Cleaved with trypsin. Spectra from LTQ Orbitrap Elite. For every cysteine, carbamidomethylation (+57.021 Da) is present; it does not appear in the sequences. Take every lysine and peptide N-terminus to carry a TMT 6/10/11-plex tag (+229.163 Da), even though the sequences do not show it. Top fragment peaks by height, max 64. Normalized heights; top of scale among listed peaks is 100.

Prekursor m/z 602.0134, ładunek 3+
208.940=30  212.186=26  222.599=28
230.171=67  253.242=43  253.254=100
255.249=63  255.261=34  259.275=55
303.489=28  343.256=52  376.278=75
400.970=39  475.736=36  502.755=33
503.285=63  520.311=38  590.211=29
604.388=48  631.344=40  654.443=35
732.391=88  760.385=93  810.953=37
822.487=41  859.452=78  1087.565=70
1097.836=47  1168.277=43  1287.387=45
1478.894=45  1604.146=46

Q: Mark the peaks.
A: {"230.171": "whole tag", "343.256": "b_1", "376.278": "y_1", "503.285": "b_2", "604.388": "y_3", "631.344": "b_3", "732.391": "a_4", "760.385": "b_4", "859.452": "b_5", "1087.565": "b_7"}

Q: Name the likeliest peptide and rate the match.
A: {"ICQEVLDLLDK": "99%"}

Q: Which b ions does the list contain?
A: b1, b2, b3, b4, b5 and b7.

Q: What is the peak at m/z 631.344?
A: m/z 631.344 represents b_3, namely the first 3 residues (ICQ), charge 1+.

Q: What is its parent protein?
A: 14-3-3 protein epsilon (MGAL_10B073787, A0A8B6CCD5), residues 101 to 111.

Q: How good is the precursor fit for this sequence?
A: The deviation from the calculated m/z of 602.0145 is -1.9 ppm.